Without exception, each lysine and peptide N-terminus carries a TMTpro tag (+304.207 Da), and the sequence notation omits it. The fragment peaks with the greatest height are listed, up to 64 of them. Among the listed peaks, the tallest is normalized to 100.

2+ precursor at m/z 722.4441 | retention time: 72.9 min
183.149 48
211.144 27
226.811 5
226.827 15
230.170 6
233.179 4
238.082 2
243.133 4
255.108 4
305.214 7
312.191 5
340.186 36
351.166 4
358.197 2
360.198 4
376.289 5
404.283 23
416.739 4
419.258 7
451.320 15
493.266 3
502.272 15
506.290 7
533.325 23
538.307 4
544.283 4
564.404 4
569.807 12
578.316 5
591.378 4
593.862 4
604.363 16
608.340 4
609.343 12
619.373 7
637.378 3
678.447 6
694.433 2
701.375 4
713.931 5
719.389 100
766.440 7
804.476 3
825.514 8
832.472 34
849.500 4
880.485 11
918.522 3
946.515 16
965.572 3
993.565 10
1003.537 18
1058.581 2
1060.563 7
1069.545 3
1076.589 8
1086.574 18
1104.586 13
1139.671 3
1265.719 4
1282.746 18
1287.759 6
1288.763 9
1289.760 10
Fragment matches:
- 451.320: y1
- 880.485: b5
- 993.565: b6
- 825.514: y4
- 305.214: intact tag
- 619.373: b3
- 419.258: b1
- 506.290: b2
- 766.440: b4
- 678.447: y3
- 713.931: prec-NH3²⁺
- 564.404: y2
- 591.378: a3
- 965.572: a6
Proposed peptide: NSIFNIK [0.90]
Modified residues: only the fixed ones; Precursor mass error: -0.4 ppm; Share of listed intensity explained: 15%; Protein match: LPS export ABC transporter permease LptG (Bd2760, Q6MJL5); Protein positions: 156-162; Protein's organism: Bdellovibrio bacteriovorus; Observed mass: 1442.874 Da

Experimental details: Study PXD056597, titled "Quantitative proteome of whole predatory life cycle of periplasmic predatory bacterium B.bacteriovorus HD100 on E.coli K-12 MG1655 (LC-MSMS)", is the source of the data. Sample: Bdellovibrio bacteriovorus HD100. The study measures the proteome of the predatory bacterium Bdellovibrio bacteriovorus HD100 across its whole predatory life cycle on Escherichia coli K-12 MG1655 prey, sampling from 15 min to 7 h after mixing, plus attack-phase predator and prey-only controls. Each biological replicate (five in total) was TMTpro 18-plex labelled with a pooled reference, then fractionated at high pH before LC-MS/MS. The protease here was trypsin. The instrument used was Orbitrap Fusion Lumos.